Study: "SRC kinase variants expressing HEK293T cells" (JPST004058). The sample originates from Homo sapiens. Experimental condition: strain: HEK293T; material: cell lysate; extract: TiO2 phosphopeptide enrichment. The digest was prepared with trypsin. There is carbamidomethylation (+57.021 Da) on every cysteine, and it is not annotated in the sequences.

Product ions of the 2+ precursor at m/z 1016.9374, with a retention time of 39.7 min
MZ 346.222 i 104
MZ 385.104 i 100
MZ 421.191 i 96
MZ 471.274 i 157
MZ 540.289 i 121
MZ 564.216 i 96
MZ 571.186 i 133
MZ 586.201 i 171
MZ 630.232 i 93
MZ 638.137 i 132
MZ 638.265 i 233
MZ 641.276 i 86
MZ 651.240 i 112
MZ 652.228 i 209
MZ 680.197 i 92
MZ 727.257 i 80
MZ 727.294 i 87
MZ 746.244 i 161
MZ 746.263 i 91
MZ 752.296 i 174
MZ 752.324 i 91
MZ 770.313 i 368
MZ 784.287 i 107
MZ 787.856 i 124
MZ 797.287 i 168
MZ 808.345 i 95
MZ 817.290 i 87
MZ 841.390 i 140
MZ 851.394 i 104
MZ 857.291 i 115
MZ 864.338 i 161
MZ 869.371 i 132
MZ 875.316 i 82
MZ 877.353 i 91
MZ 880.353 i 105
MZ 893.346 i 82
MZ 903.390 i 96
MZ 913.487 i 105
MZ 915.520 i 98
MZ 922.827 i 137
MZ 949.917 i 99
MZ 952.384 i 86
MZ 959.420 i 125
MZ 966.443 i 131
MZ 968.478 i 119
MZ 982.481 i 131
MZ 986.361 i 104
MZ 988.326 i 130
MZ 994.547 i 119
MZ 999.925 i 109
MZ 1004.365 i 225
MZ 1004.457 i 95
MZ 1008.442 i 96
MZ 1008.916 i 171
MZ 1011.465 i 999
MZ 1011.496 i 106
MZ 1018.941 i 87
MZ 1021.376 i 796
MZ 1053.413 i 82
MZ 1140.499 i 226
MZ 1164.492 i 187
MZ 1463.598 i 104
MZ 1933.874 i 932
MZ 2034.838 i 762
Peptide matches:
* ELY(+79.97)ANVVLGDDSLNDCR [good]
Mods: phosphorylation on Y3 | Formula: C81H130N23O34PS | Monoisotopic mass: 2031.8609 Da | Error: -0.3 ppm | Taxon: Homo sapiens | Precursor neutral mass: 2031.860 Da
Interpreted peaks: y4 564.216; b6-H2O 752.296; b6 770.313; b7 869.371; b8 982.481; precursor-NH3++ 1008.442; y10 1164.492